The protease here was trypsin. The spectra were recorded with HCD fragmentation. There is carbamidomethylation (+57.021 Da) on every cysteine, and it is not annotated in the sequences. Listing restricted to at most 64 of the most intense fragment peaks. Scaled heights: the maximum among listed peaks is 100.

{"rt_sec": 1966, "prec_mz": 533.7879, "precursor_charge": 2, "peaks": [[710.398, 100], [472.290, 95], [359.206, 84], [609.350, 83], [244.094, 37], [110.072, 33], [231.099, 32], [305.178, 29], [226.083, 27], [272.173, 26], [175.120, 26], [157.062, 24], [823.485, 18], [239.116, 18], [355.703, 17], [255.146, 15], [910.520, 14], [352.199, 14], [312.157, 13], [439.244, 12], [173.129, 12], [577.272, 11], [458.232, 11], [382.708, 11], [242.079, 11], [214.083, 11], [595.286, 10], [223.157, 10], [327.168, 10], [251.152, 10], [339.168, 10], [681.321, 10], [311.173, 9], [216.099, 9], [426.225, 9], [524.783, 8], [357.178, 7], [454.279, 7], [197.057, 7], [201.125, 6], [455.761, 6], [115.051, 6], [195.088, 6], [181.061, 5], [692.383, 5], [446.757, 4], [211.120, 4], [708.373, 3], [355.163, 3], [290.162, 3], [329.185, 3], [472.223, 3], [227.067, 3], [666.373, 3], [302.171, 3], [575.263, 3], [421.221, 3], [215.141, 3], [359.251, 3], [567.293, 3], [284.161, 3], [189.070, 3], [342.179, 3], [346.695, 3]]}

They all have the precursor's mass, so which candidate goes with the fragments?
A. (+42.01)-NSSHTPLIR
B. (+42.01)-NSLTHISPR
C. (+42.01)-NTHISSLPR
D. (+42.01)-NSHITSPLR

Candidate B, (+42.01)-NSLTHISPR.

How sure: very high
Labelled peaks:
175.120: y1
272.173: y2
359.206: y3
472.290: y4
609.350: y5
305.178: y5(2+)
710.398: y6
355.703: y6(2+)
823.485: y7
910.520: y8
455.761: y8(2+)
157.062: b1
244.094: b2
357.178: b3
458.232: b4
595.286: b5
708.373: b6
255.146: y2-17
342.179: y3-17
454.279: y4-18
692.383: y6-18
346.695: y6-18(2+)
446.757: y8-18(2+)
226.083: b2-18
227.067: b2-17
339.168: b3-18
577.272: b5-18
216.099: a2
329.185: a3
567.293: a5
524.783: parent-18(2+)
173.129: internal SL-28
201.125: internal SL
211.120: internal TH-28
215.141: internal LT
223.157: internal HI-28
239.116: internal TH
251.152: internal HI
284.161: internal SLT-18
302.171: internal SLT
352.199: internal LTH
110.072: imm H